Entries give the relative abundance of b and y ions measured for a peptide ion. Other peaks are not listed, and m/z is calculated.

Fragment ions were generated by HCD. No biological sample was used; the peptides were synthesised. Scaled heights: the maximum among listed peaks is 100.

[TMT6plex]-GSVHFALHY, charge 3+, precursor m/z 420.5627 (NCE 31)
182.08; 19 y(1)
305.68; 67 b(4)^2+
319.14; 39 y(2)
374.22; 52 b(2)
379.21; 53 b(5)^2+
394.20; 6 y(6)^2+
414.73; 78 b(6)^2+
432.22; 8 y(3)
471.27; 4 b(7)^2+
473.29; 100 b(3)
503.26; 7 y(4)
610.35; 28 b(4)
650.33; 15 y(5)
828.46; 14 b(6)
941.54; 10 b(7)

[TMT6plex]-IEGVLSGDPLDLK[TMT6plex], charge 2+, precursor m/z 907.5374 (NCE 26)
343.25; 13 b(1)
376.28; 13 y(1)
472.30; 17 b(2)
489.36; 58 y(2)
529.32; 4 b(3)
604.39; 6 y(3)
628.39; 17 b(4)
736.41; 1 y(12)^2+
741.47; 17 b(5)
814.52; 100 y(5)
828.50; 11 b(6)
885.52; 4 b(7)
929.55; 3 y(6)
986.57; 10 y(7)
1000.55; 89 b(8)
1073.60; 14 y(8)
1186.69; 11 y(9)
1210.69; 3 b(10)
1325.71; 35 b(11)
1342.78; 9 y(11)
1438.80; 6 b(12)
1471.82; 8 y(12)

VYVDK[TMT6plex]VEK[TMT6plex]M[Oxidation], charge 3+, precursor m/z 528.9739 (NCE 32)
166.05; 20 y(1)
263.14; 41 b(2)
362.21; 2 b(3)
417.75; 4 b(5)^2+
477.23; 2 b(4)
523.31; 32 y(2)
554.84; 28 y(5)^2+
612.36; 58 y(6)^2+
652.35; 35 y(3)
661.89; 100 y(7)^2+
710.43; 9 b(8)^2+
743.42; 33 y(8)^2+
751.42; 11 y(4)
834.49; 8 b(5)

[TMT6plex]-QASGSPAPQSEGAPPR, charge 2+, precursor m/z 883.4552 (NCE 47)
175.12; 40 y(1)
272.17; 12 y(2)
358.23; 100 b(1)
369.22; 52 y(3)
429.27; 41 b(2)
440.26; 12 y(4)
497.28; 58 y(5)
516.30; 26 b(3)
573.32; 27 b(4)
626.33; 5 y(6)
660.35; 48 b(5)
713.36; 9 y(7)
757.40; 4 b(6)
828.44; 35 b(7)
841.42; 2 y(8)
938.47; 16 y(9)
1009.51; 2 y(10)
1106.56; 15 y(11)
1193.59; 2 y(12)
1250.61; 2 y(13)
1337.64; 5 y(14)
1408.68; 4 y(15)

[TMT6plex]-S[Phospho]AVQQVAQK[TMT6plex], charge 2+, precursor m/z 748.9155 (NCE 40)
376.28; 86 y(1)
397.17; 32 b(1)
468.21; 4 b(2)
504.33; 51 y(2)
567.27; 15 b(3)
575.37; 100 y(3)
674.44; 46 y(4)
695.33; 9 b(4)
802.50; 26 y(5)
823.39; 8 b(5)
922.46; 2 b(6)
930.56; 27 y(6)
993.50; 2 b(7)
1029.63; 7 y(7)
1100.66; 9 y(8)